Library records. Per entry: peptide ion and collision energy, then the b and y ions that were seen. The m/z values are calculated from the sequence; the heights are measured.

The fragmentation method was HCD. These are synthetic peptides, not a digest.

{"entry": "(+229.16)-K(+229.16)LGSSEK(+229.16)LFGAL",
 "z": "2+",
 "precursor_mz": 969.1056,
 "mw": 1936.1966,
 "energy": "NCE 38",
 "ions": {"203.139": [3, "y2"],"530.824": [3, "b6^2"],"587.428": [72, "b1"],"700.512": [21, "b2"],"709.453": [100, "b7^2"],"757.534": [9, "b3"],"765.995": [85, "b8^2"],"839.529": [78, "b9^2"],"844.566": [8, "b4"],"868.040": [69, "b10^2"],"877.571": [20, "y6"],"903.558": [55, "b11^2"],"931.598": [5, "b5"],"1006.613": [6, "y7"],"1060.640": [25, "b6"],"1093.646": [7, "y8"],"1180.677": [6, "y9"],"1237.699": [16, "y10"],"1350.783": [21, "y11"]}}

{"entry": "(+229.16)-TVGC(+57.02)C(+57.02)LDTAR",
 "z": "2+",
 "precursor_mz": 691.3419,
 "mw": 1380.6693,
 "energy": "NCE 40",
 "ions": {"175.119": [71, "y1"],"246.156": [12, "y2"],"331.218": [45, "b1"],"347.204": [100, "y3"],"430.286": [20, "b2"],"462.231": [8, "y4"],"487.308": [18, "b3"],"575.315": [4, "y5"],"647.338": [20, "b4"],"735.345": [4, "y6"],"807.369": [17, "b5"],"895.376": [2, "y7"],"920.453": [3, "b6"],"952.398": [9, "y8"],"1035.480": [14, "b7"],"1051.466": [6, "y9"],"1136.528": [2, "b8"]}}

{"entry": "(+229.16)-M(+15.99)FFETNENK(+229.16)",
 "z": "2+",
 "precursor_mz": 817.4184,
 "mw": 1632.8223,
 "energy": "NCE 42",
 "ions": {"376.276": [100, "y1"],"377.206": [42, "b1"],"490.319": [88, "y2"],"524.274": [7, "b2"],"619.361": [29, "y3"],"671.342": [4, "b3"],"733.404": [46, "y4"],"834.452": [35, "y5"],"963.494": [16, "y6"],"1110.563": [12, "y7"],"1257.631": [11, "y8"]}}

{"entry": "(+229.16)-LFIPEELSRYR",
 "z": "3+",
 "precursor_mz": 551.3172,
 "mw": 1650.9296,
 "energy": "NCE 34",
 "ions": {"175.119": [29, "y1"],"247.645": [2, "y3^2"],"291.161": [4, "y4^2"],"338.182": [9, "y2"],"343.254": [24, "b1"],"347.703": [63, "y5^2"],"412.225": [97, "y6^2"],"490.323": [69, "b2"],"494.283": [2, "y3"],"525.272": [47, "y8^2"],"581.315": [10, "y4"],"581.814": [9, "y9^2"],"603.407": [100, "b3"],"655.349": [31, "y10^2"],"657.885": [22, "b9^2"],"694.399": [5, "y5"],"739.416": [12, "b10^2"],"823.442": [4, "y6"],"829.502": [24, "b5"],"952.485": [2, "y7"],"958.545": [13, "b6"],"1049.537": [8, "y8"]}}

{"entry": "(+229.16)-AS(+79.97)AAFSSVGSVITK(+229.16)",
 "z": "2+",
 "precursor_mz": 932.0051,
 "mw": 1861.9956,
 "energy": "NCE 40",
 "ions": {"301.207": [59, "b1"],"376.276": [100, "y1"],"468.206": [8, "b2"],"477.323": [69, "y2"],"539.243": [5, "b3"],"590.407": [42, "y3"],"610.280": [13, "b4"],"689.476": [9, "y4"],"757.348": [7, "b5"],"776.508": [8, "y5"],"1019.630": [9, "y8"],"1106.662": [14, "y9"],"1253.730": [8, "y10"],"1324.767": [5, "y11"],"1395.804": [4, "y12"]}}

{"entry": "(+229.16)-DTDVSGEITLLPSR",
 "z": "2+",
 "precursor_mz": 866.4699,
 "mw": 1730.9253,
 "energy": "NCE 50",
 "ions": {"175.119": [38, "y1"],"262.151": [3, "y2"],"345.197": [40, "b1"],"359.204": [22, "y3"],"446.245": [10, "b2"],"472.288": [7, "y4"],"561.272": [100, "b3"],"585.372": [2, "y5"],"660.340": [19, "b4"],"686.420": [2, "y6"],"747.372": [11, "b5"],"799.504": [3, "y7"],"804.394": [19, "b6"],"933.436": [27, "b7"],"1046.520": [3, "b8"],"1171.668": [1, "y11"]}}

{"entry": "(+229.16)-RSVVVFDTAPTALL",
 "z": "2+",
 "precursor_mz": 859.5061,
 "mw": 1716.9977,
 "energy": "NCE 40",
 "ions": {"132.102": [2, "y1"],"245.186": [8, "y2"],"386.271": [8, "b1"],"473.303": [2, "b2"],"514.324": [5, "y5"],"516.806": [100, "b7^2"],"567.329": [43, "b8^2"],"572.372": [3, "b3"],"602.848": [34, "b9^2"],"651.374": [7, "b10^2"],"671.440": [9, "b4"],"701.898": [6, "b11^2"],"737.417": [1, "b12^2"],"770.509": [10, "b5"],"917.577": [5, "b6"],"1032.604": [38, "b7"],"1133.652": [12, "b8"],"1204.689": [16, "b9"]}}

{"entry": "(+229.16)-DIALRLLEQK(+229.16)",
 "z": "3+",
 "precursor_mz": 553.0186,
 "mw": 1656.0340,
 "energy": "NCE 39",
 "ions": {"345.197": [75, "b1"],"376.276": [64, "y1"],"399.755": [38, "b5^2"],"458.281": [30, "b2"],"504.334": [77, "y2"],"512.839": [6, "b7^2"],"529.318": [97, "b3"],"564.869": [6, "y7^2"],"577.361": [32, "b8^2"],"600.387": [18, "y8^2"],"633.377": [63, "y3"],"641.390": [18, "b9^2"],"642.402": [41, "b4"],"656.929": [100, "y9^2"],"746.461": [42, "y4"],"859.545": [29, "y5"]}}

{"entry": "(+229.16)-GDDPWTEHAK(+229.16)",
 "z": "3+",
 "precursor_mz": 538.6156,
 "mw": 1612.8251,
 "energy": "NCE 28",
 "ions": {"292.690": [30, "y3^2"],"357.211": [6, "y4^2"],"376.276": [17, "y1"],"402.219": [5, "b2"],"407.735": [11, "y5^2"],"447.313": [38, "y2"],"500.774": [3, "y6^2"],"517.246": [81, "b3"],"549.301": [100, "y7^2"],"584.267": [16, "b8^2"],"584.372": [20, "y3"],"606.814": [3, "y8^2"],"614.298": [9, "b4"],"619.786": [5, "b9^2"],"713.414": [9, "y4"],"800.378": [9, "b5"],"814.462": [8, "y5"],"901.425": [3, "b6"],"1030.468": [14, "b7"]}}

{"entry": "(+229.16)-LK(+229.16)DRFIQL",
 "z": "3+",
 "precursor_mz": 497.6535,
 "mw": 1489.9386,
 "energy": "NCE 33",
 "ions": {"132.102": [34, "y1"],"260.160": [16, "y2"],"350.760": [16, "b2^2"],"373.245": [9, "y3"],"408.273": [100, "b3^2"],"486.324": [16, "b4^2"],"559.858": [19, "b5^2"],"574.853": [19, "y7^2"],"616.400": [41, "b6^2"],"676.414": [43, "y5"],"680.429": [26, "b7^2"]}}

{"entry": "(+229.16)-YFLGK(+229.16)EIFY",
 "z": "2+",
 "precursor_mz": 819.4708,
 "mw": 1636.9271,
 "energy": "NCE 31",
 "ions": {"329.150": [4, "y2"],"393.234": [28, "b1"],"534.336": [11, "b5^2"],"540.302": [20, "b2"],"598.858": [80, "b6^2"],"653.386": [19, "b3"],"655.400": [100, "b7^2"],"710.407": [5, "b4"],"728.934": [78, "b8^2"],"928.534": [5, "y5"],"985.556": [30, "y6"],"1067.665": [2, "b5"],"1098.640": [20, "y7"],"1196.708": [4, "b6"],"1245.708": [36, "y8"],"1309.792": [3, "b7"]}}

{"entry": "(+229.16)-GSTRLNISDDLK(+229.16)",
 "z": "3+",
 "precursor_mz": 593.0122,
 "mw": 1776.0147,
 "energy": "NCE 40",
 "ions": {"287.192": [6, "b1"],"316.190": [20, "b4^2"],"374.224": [10, "b2"],"376.276": [79, "y1"],"429.753": [16, "b6^2"],"475.271": [13, "b3"],"486.295": [3, "b7^2"],"489.360": [81, "y2"],"529.811": [6, "b8^2"],"573.832": [3, "y8^2"],"587.325": [63, "b9^2"],"604.387": [42, "y3"],"644.838": [100, "b10^2"],"701.380": [11, "b11^2"],"702.406": [10, "y10^2"],"719.414": [24, "y4"],"744.457": [5, "b5"],"806.446": [54, "y5"],"858.500": [5, "b6"],"919.530": [11, "y6"],"1033.573": [9, "y7"],"1146.657": [6, "y8"],"1173.642": [8, "b9"],"1288.669": [24, "b10"],"1401.754": [6, "b11"]}}